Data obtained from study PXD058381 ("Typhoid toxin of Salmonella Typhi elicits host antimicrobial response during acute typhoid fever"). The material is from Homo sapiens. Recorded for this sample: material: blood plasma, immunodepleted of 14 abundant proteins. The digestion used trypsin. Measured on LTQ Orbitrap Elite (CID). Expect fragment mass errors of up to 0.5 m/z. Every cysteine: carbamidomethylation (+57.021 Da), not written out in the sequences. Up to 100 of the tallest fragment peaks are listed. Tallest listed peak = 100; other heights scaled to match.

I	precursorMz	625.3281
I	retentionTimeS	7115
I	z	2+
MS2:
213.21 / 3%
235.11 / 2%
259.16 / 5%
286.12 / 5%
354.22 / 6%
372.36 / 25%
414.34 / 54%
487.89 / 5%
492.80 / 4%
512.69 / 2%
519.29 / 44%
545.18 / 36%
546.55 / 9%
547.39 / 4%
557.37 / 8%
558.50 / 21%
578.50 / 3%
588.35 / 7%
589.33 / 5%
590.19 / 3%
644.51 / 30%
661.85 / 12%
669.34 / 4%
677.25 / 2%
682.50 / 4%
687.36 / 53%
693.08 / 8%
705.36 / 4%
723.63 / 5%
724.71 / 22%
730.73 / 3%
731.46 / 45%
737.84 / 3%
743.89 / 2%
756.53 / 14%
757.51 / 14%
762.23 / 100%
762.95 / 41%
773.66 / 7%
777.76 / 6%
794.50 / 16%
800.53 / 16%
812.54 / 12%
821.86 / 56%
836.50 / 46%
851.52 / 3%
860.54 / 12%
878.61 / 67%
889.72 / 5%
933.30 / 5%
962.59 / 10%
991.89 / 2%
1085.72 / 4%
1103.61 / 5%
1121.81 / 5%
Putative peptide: (+27.99)-ETLFSVMPGLK, fairly high, 85% or none of these, very low, 15%
Monoisotopic mass: 1248.6424 Da; Precursor error: -0.6 ppm; Matched intensity: 47%; Bonds covered: 7 of 10; Source protein: Inter-alpha-trypsin inhibitor heavy chain H4 (ITIH4, Q14624); Species: Homo sapiens; Measured neutral mass: 1248.642 Da; Order not fixed by the main ion series: E1-T2, P8-L10
Peak identities: 414.34: y4; 644.51: y6; 731.46: y7; 878.61: y8; 259.16: b2; 372.36: b3; 519.29: b4; 705.36: b6; 836.50: b7; 1103.61: b10; 860.54: y8-H2O; 354.22: b3-H2O; 588.35: b5-H2O; 687.36: b6-H2O; 1085.72: b10-H2O; 962.59: a9